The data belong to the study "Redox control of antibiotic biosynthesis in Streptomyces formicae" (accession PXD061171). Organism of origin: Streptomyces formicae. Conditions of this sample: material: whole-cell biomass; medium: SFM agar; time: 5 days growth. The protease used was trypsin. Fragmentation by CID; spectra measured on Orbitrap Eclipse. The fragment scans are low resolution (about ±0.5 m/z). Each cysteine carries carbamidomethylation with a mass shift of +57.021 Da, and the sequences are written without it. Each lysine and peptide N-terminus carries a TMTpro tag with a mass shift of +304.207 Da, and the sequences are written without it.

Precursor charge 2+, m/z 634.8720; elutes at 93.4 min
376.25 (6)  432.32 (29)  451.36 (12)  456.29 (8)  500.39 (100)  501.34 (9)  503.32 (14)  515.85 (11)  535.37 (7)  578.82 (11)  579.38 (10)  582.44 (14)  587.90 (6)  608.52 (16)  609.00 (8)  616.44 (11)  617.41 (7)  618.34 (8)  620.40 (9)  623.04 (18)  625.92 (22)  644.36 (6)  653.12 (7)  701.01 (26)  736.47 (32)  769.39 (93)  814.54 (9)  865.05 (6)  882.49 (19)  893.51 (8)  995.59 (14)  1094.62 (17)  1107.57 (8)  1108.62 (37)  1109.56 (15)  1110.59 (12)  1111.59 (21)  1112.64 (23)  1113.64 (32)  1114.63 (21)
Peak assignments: 500.39 is y4, 893.51 is y7 +MFD, 376.25 is b1 +A, 769.39 is b4 +MFD, 882.49 is b5 +L, 995.59 is b6 +L, 1094.62 is b7 +V, 625.92 is p-H2O²⁺, 501.34 is y4 iso1
First choice: AMFDLLVR
Posterior probability: 0.99
Close rivals: nothing close
Modified residues: only the fixed ones
Chemical formula: C52[13C]7H98N12[15N]2O14S
Theoretical neutral mass: 1267.7283 Da
Precursor mass error: +0.9 ppm
Matched intensity: 39%
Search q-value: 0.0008
Taxon: Streptomyces formicae
Observed mass: 1267.729 Da
Order not shown by the fragments: M2-D4